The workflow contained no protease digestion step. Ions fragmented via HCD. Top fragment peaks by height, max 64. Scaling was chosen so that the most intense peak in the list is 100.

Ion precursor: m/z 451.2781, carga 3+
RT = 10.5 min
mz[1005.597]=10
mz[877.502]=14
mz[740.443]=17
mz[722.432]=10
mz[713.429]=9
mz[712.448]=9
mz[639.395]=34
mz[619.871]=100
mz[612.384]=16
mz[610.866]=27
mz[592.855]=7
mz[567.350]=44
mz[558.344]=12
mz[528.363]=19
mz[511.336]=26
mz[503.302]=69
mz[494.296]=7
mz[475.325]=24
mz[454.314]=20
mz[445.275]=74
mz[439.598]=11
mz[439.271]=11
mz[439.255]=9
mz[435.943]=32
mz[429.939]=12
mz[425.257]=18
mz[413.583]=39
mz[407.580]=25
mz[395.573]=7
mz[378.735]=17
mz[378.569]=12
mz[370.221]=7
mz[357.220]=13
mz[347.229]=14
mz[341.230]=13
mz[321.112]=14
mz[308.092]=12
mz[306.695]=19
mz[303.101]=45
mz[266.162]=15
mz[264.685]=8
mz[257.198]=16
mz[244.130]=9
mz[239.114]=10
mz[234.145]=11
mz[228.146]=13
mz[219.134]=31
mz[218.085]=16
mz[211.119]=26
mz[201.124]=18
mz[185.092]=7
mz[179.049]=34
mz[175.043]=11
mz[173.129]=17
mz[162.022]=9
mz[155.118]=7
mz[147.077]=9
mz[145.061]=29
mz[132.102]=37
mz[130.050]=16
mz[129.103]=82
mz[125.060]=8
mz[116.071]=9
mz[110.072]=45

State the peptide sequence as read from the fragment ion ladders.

From precursor m/z 451.2781 and charge 3+, the neutral mass comes to 1350.812 Da.

From the C-terminus, the y series, with water plus one proton (19.018) as its origin:
y1 132.102: +113.084 = L/I
y2 219.134: +87.032 = S
y3 347.229: +128.095 = K
y4 475.325: +128.096 = K
y5 612.384: +137.059 = H
y6 713.429: +101.045 = T
Delta (MH+ - last y): 638.39 = a gap that this step does not resolve

We read the b series from the N-terminus, starting from a proton (1.007):
b2 228.146: +227.139 = a gap consistent with A + R, or L/I + N, or Q + V
b3 341.230: +113.084 = L/I
b4 454.314: +113.084 = L/I
b5 511.336: +57.022 = G
b6 639.395: +128.059 = Q
b7 740.443: +101.048 = T
b8 877.502: +137.059 = H
b9 1005.597: +128.095 = K
From the last b ion to the whole peptide (MH+, less water): 328.21 = a gap that this step does not resolve

Together the steps give [gap 227.139]LLGQTHKKSL, with each open stretch written as its mass. I and L are not distinguished.

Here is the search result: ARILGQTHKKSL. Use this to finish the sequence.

227.139 = AR (calculated 227.138)
Whole peptide: calculated 1350.810 Da, measured 1350.812.

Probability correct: 99%
Annotation: 132.102 [y1 +L] | 219.134 [y2 +S] | 347.229 [y3 +K] | 475.325 [y4 +K] | 612.384 [y5 +H] | 306.695 [y5++] | 713.429 [y6 +T] | 357.220 [y6++] | 228.146 [b2 +AR] | 341.230 [b3 +I] | 454.314 [b4 +L] | 511.336 [b5 +G] | 639.395 [b6 +Q] | 740.443 [b7 +T] | 877.502 [b8 +H] | 439.255 [b8++] | 1005.597 [b9 +K] | 503.302 [b9++] | 567.350 [b10++ +K] | 610.866 [b11++ +S] | 201.124 [y2-H2O] | 211.119 [b2-NH3] | 722.432 [b7-H2O] | 494.296 [b9-H2O++] | 558.344 [b10-H2O++] | 712.448 [a7] | 445.275 [precursor-H2O+++] | 239.114 [int. TH] | 257.198 [int. KK] | 266.162 [int. HK] | 110.072 [immonium H]